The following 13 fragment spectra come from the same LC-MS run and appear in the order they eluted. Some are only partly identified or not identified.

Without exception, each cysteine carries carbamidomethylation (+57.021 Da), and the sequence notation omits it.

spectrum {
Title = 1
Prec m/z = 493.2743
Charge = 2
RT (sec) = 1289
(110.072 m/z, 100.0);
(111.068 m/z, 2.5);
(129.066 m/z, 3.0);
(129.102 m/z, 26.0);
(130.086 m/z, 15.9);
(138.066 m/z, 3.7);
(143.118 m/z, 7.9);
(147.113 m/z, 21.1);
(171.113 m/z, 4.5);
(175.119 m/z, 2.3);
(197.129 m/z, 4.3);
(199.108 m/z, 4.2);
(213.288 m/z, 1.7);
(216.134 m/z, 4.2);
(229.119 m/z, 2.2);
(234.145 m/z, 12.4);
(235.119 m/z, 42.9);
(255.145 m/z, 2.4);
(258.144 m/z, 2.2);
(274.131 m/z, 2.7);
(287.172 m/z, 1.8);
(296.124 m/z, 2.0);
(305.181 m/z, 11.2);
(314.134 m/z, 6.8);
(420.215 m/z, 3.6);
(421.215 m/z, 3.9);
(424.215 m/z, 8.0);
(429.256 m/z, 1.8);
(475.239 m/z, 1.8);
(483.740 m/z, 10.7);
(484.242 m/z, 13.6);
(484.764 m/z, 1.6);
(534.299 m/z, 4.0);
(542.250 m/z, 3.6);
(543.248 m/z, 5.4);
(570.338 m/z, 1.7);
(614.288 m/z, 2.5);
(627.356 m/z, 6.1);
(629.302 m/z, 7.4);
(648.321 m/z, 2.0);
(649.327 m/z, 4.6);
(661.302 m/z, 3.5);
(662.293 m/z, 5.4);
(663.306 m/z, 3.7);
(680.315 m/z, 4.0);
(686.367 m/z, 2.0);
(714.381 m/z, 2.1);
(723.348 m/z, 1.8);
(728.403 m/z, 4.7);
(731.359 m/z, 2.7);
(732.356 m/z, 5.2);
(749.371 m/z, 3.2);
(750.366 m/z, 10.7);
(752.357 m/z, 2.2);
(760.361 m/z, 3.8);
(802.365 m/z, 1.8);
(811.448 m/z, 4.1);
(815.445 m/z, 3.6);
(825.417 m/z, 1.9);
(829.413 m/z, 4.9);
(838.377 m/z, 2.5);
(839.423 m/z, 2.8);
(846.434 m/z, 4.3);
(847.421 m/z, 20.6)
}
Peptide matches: unidentified

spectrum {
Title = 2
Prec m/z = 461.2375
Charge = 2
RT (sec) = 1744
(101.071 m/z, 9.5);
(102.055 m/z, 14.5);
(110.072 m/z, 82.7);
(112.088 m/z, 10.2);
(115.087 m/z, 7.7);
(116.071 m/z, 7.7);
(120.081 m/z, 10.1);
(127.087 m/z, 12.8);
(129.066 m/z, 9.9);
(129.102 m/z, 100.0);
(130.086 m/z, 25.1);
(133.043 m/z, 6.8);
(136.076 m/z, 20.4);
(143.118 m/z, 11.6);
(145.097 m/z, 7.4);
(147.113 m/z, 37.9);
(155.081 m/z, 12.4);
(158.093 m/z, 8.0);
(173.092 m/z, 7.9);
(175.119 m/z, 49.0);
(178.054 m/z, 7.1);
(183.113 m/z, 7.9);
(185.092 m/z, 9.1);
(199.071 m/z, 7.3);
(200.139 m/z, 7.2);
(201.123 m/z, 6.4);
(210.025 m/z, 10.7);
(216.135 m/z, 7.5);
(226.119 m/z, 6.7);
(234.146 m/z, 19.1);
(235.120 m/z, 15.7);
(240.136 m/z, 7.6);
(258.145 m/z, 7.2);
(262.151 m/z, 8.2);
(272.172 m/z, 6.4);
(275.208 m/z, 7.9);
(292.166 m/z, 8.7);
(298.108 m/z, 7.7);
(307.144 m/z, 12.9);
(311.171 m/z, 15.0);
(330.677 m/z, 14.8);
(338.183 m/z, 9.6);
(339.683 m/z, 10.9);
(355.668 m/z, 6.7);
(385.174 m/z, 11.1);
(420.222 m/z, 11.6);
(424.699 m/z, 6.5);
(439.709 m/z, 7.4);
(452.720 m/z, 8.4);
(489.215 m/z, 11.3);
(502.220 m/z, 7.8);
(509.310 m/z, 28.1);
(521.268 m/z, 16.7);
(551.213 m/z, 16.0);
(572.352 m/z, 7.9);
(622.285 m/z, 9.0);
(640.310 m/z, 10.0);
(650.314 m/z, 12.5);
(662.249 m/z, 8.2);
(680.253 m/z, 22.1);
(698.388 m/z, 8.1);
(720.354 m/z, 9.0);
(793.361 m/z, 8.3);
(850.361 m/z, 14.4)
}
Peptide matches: {"(pyro)-QSDVAYKK": "moderate"}
Interpreted peaks:
147.113	y1
275.208	y2
509.310	y4
199.071	b2
129.102	y1-H2O
130.086	y1-NH3
452.720	parent-NH3^2
101.071	Q immonium
136.076	Y immonium

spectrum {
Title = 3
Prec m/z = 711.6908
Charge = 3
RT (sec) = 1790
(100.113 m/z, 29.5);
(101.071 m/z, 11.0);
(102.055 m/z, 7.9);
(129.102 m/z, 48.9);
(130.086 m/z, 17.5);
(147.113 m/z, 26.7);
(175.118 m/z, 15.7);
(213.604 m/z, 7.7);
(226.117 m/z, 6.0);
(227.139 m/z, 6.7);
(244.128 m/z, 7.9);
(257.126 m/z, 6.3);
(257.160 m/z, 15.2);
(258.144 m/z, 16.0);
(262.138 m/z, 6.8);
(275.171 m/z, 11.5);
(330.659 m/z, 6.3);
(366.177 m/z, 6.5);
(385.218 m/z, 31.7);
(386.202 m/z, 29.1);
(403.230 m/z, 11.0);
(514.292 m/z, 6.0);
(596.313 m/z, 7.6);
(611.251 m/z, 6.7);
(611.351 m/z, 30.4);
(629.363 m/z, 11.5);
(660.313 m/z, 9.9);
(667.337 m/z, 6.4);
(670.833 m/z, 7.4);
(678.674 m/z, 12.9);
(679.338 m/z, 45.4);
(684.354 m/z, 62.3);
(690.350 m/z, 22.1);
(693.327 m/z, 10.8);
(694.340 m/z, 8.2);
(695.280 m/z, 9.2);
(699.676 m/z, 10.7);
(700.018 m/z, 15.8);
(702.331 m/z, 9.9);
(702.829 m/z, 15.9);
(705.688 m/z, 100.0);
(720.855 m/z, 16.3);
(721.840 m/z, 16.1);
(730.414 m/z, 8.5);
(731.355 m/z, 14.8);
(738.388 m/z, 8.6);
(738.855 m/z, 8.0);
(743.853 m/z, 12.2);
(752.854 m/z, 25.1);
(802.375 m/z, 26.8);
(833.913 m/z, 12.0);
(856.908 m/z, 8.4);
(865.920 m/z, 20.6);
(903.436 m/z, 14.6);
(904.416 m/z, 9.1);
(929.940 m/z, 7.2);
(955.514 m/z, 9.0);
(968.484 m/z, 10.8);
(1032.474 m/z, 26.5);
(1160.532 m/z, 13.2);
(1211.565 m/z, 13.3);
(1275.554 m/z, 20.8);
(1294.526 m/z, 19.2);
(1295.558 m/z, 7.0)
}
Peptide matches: unassigned

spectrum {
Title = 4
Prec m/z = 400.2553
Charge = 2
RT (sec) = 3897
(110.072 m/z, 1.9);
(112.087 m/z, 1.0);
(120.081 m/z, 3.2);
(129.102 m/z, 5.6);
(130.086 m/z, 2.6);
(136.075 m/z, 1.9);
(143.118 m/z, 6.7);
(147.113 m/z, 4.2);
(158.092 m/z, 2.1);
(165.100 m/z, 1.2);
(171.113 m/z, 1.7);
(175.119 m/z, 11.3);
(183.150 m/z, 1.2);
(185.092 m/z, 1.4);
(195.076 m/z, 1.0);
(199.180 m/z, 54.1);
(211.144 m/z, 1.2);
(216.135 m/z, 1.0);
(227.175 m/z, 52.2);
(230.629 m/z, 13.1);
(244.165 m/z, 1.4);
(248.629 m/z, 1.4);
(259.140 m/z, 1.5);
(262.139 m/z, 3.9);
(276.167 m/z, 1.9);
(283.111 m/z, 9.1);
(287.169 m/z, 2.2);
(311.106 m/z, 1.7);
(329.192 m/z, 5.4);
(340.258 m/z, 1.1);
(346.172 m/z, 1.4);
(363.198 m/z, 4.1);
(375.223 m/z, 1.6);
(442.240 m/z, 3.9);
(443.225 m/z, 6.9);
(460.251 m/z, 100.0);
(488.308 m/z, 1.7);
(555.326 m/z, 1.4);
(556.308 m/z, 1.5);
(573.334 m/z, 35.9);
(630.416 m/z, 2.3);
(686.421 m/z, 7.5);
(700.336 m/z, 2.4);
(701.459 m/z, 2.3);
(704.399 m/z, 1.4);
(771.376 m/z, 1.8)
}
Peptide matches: {"LLIPSTR": "strong"}
Modified residues: none
Molecular formula: C36H66N10O10
Residues the ladder does not order: none
Interpreted peaks:
175.119	y1
276.167	y2
363.198	y3
460.251	y4
230.629	y4^2
573.334	y5
287.169	y5^2
686.421	y6
227.175	b2
340.258	b3
158.092	y1-NH3
259.140	y2-NH3
346.172	y3-NH3
442.240	y4-H2O
443.225	y4-NH3
555.326	y5-H2O
556.308	y5-NH3
199.180	a2
183.150	int. IP-CO
185.092	int. PS
211.144	int. IP
112.087	R-NH3 immonium

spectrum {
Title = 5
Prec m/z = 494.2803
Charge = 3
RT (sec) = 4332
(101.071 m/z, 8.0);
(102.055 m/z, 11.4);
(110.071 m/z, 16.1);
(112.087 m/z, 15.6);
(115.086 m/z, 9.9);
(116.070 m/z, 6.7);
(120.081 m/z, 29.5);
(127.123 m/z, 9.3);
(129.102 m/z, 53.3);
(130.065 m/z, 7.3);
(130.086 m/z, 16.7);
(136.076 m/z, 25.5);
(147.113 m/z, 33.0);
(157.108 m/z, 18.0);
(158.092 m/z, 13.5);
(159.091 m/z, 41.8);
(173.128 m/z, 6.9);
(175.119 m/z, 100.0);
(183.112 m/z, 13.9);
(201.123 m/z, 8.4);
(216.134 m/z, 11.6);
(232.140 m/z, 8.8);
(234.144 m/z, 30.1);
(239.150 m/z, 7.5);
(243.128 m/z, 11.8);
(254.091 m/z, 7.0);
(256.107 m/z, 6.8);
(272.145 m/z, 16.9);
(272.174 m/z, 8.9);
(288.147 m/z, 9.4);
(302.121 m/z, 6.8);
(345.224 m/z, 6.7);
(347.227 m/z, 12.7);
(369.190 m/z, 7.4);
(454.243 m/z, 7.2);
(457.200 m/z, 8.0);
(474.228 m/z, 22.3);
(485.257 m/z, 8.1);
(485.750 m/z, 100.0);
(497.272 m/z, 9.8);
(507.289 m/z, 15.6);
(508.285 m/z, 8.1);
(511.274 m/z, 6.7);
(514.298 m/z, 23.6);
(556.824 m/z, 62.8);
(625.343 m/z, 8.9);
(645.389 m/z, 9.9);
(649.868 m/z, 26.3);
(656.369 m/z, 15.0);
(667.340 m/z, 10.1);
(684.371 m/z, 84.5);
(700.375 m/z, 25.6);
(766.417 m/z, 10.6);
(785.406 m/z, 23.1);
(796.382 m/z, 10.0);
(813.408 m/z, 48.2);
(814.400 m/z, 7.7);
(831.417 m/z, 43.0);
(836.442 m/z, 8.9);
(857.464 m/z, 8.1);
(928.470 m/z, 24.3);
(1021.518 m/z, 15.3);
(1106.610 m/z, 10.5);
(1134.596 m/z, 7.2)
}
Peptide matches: no reliable match

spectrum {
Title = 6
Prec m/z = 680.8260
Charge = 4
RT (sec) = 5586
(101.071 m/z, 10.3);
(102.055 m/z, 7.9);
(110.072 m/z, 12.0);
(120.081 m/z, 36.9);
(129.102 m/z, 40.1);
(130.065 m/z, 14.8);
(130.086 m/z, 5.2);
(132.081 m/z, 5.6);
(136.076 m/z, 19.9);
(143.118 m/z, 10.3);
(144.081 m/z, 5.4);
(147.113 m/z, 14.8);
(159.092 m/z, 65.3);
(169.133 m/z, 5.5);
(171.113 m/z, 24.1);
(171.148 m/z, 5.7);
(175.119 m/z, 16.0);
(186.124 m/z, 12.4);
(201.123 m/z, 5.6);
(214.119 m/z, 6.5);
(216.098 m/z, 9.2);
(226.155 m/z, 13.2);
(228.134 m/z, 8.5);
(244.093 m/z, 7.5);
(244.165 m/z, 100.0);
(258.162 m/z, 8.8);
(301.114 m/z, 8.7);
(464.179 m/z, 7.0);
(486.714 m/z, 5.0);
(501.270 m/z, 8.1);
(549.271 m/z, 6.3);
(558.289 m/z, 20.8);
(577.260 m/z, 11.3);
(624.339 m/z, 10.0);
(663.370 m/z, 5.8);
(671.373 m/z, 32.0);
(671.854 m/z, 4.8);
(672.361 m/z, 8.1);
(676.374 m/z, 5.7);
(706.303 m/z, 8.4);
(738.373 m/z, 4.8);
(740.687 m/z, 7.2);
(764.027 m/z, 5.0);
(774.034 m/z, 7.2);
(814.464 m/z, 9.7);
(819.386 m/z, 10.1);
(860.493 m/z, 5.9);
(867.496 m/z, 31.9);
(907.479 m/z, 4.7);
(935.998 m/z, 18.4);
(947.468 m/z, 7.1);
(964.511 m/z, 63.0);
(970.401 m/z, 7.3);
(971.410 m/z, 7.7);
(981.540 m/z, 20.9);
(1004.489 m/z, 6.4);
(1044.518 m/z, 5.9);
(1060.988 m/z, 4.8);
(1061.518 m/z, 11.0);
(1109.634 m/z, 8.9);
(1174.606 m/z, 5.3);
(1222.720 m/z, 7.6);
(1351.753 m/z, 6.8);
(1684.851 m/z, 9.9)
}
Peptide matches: no reliable match
Seems to contain ions of: IGGGEYIELKNPVIAQDPK, charge 3, m/z 681.04; its peaks: y1 147.113, b2 171.113, b3 228.134, y2 244.165, y5 558.289, b6 577.260, y6 671.373, b8 819.386, y8 867.496, y9 981.540, y10 1109.634, b11 1174.606, y11 1222.720, y12 1351.753

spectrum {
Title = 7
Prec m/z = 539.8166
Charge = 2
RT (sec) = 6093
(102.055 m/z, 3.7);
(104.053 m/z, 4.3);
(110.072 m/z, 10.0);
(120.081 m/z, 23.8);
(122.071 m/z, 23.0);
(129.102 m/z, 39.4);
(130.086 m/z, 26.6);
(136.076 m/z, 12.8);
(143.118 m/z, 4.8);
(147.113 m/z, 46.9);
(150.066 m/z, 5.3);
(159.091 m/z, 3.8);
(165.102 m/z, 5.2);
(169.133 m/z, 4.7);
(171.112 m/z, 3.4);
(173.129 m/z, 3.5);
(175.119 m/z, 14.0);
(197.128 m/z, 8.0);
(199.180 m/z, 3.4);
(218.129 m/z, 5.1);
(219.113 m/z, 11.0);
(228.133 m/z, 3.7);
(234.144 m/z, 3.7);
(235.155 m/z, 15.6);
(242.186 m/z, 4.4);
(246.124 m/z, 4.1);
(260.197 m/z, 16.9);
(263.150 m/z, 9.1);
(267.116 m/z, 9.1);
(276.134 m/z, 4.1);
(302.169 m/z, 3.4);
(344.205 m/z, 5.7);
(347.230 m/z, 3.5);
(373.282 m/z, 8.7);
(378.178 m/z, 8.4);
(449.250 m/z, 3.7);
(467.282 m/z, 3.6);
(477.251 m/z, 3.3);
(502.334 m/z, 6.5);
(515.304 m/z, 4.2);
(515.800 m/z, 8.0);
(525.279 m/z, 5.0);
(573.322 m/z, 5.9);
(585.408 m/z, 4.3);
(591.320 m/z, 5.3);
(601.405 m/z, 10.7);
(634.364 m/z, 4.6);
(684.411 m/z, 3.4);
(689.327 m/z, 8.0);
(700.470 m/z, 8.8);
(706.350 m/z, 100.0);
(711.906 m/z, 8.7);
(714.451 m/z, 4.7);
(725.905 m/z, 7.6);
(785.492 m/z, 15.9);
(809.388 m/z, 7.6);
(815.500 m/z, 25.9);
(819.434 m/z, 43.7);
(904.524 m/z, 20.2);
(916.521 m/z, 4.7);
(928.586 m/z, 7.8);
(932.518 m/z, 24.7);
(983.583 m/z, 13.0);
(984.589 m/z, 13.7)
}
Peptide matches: {"RYSLADLLK": "moderate"}
Interpreted peaks:
147.113	y1
260.197	y2
373.282	y3
591.320	b5
706.350	b6
819.434	b7
932.518	b8
129.102	y1-H2O
130.086	y1-NH3
242.186	y2-H2O
689.327	b6-NH3
904.524	a8
136.076	Y immonium

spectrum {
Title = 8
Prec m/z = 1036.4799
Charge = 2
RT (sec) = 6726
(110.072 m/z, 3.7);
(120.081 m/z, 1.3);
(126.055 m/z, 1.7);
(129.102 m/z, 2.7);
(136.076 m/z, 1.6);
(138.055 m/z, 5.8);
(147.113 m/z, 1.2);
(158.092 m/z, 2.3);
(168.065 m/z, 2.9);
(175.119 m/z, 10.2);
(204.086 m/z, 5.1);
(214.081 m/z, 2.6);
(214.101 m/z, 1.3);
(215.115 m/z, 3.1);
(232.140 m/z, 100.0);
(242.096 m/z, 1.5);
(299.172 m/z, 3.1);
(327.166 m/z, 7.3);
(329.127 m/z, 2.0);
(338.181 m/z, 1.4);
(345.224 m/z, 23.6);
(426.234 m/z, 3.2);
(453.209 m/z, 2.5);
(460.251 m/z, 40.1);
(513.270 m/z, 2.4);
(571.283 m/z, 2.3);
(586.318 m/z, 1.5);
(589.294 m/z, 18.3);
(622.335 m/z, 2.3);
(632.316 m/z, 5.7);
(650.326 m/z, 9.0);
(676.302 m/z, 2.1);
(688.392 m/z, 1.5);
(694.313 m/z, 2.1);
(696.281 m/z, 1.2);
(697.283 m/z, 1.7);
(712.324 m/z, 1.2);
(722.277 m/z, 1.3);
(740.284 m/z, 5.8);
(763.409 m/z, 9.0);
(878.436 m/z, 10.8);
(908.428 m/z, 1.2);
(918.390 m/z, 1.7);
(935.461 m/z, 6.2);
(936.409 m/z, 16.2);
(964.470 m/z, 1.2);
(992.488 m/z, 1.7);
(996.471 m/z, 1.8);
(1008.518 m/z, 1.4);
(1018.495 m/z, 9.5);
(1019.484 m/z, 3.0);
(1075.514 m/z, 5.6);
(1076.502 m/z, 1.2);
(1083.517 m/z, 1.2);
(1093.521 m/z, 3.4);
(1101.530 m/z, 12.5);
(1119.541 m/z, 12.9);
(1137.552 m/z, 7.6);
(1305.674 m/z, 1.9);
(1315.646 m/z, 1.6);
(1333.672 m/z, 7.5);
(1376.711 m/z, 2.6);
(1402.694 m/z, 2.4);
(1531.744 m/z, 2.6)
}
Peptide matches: unidentified

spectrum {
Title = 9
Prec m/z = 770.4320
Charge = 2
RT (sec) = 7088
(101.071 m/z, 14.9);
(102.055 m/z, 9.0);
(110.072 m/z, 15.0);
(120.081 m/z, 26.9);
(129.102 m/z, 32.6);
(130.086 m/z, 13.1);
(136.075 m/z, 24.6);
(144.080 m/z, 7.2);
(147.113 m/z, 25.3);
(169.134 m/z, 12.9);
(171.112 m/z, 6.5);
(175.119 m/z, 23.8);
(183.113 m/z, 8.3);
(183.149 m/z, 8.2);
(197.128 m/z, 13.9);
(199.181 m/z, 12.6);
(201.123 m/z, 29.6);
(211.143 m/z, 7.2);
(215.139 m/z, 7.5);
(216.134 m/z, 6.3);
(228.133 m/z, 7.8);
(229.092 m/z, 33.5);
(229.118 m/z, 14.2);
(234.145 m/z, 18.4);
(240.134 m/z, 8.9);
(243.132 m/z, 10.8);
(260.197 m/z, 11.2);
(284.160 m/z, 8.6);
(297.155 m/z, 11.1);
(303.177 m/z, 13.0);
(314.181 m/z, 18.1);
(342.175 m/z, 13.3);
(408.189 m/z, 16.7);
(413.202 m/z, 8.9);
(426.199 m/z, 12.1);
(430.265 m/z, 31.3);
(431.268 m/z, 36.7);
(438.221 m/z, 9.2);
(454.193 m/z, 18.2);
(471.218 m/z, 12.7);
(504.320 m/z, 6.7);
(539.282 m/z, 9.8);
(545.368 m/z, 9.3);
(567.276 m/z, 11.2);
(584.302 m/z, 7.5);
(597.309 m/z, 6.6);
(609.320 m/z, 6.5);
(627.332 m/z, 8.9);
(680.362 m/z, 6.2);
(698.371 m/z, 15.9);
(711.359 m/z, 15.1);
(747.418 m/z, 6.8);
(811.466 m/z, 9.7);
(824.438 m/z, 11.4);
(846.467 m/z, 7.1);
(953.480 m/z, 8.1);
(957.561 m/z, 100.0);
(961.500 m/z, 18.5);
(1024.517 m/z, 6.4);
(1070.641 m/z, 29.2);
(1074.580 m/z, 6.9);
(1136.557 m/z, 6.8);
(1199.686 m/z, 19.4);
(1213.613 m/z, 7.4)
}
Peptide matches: unknown

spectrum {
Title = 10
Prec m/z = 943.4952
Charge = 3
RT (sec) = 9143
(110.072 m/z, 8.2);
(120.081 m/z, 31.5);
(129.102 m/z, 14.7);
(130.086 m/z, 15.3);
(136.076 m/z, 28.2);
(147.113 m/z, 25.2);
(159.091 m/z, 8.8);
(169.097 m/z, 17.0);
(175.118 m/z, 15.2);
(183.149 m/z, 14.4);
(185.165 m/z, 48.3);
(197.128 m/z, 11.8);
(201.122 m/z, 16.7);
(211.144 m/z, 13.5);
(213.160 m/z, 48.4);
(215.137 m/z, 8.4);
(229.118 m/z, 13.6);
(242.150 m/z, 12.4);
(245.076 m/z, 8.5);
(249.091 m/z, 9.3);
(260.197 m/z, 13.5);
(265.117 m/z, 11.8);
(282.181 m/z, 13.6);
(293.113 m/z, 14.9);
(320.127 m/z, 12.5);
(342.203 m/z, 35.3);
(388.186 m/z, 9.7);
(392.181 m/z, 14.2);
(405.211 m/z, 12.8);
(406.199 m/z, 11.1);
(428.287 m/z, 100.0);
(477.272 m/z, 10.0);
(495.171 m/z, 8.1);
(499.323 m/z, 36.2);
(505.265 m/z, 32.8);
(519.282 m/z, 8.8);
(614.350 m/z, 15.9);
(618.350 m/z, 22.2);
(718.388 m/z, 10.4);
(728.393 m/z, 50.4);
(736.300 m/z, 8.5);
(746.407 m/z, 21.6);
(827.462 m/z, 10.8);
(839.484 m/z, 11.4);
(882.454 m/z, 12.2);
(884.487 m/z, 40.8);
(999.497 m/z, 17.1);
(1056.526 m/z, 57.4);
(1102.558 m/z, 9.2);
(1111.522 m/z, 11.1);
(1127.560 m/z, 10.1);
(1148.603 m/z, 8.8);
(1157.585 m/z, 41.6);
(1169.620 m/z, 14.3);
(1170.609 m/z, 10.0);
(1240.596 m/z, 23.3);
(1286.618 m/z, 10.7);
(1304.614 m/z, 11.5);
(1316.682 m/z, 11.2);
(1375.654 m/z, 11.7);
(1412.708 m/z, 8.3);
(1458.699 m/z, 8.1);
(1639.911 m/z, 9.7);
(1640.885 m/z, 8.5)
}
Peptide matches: unknown
Seems to contain ions of: IVEYLQSYDEITAM(ox)TGDGVNDAPALK, charge 3, m/z 943.79; its peaks: y1 147.113, b2 213.160, y2 260.197, b3 342.203, y4 428.287, y5 499.323, b4 505.265, y6 614.350, b5 618.350, y7 728.393, b6 746.407, y8 827.462, y9 884.487, y11 1056.526, y12 1157.585, y13 1304.614, y14 1375.654

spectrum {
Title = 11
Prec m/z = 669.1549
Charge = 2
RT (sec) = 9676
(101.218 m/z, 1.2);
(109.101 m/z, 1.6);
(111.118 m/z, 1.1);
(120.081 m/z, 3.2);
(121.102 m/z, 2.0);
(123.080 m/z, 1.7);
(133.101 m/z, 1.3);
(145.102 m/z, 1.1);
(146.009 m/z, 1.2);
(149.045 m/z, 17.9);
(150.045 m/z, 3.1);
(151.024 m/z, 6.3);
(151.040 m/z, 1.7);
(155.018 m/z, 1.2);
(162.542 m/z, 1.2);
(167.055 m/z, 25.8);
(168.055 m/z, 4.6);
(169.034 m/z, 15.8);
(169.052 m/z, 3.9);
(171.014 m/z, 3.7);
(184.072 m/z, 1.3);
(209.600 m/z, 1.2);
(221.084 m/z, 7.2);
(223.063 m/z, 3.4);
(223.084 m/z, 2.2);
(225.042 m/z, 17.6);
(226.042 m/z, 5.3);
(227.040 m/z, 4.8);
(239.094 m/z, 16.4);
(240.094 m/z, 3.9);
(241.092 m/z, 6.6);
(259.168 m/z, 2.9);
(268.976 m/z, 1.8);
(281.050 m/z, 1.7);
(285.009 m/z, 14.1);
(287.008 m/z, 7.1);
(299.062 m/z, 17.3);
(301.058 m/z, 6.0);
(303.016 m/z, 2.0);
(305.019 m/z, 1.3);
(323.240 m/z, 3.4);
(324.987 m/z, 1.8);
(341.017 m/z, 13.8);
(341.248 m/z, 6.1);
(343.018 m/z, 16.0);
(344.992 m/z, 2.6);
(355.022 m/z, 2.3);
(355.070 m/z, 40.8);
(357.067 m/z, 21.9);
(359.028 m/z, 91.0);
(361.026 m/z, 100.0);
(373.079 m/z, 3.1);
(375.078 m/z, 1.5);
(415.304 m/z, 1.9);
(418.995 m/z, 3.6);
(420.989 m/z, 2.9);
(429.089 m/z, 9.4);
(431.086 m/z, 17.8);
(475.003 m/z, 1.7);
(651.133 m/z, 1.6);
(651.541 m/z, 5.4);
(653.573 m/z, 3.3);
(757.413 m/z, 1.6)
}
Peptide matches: no peptide assigned

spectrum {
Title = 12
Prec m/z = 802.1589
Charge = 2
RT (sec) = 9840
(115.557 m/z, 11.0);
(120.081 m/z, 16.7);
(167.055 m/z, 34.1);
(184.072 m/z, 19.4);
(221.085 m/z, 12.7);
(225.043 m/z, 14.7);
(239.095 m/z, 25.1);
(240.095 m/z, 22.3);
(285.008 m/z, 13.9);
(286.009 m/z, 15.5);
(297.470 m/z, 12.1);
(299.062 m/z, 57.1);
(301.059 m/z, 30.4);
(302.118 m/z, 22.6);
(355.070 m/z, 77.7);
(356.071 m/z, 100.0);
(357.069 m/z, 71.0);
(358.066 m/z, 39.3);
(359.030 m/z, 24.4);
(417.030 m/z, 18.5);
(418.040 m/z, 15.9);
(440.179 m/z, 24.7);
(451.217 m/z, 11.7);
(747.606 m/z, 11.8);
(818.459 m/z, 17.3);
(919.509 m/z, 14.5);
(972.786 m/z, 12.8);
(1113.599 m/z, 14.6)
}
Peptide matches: unknown

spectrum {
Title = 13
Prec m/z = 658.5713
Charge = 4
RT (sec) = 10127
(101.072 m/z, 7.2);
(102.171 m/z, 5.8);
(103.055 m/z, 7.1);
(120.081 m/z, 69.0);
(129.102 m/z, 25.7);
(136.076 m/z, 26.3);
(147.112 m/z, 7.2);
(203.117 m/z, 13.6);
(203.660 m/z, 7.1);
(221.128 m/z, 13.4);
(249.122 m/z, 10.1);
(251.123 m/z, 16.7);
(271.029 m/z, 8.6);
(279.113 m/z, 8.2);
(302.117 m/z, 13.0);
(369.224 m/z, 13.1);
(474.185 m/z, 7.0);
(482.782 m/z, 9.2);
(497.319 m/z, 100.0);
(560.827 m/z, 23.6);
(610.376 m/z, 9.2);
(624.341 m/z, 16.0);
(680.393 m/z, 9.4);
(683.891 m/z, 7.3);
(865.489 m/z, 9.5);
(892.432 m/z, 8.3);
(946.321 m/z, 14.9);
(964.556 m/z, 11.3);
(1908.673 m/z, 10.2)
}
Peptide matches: no confident match

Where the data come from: Taxonomy: Mus musculus. The sample: genotype: wild type; material: skeletal muscle; extract: integral membrane fraction (carbonate-extracted); time: adult. The enzyme used for digestion was trypsin.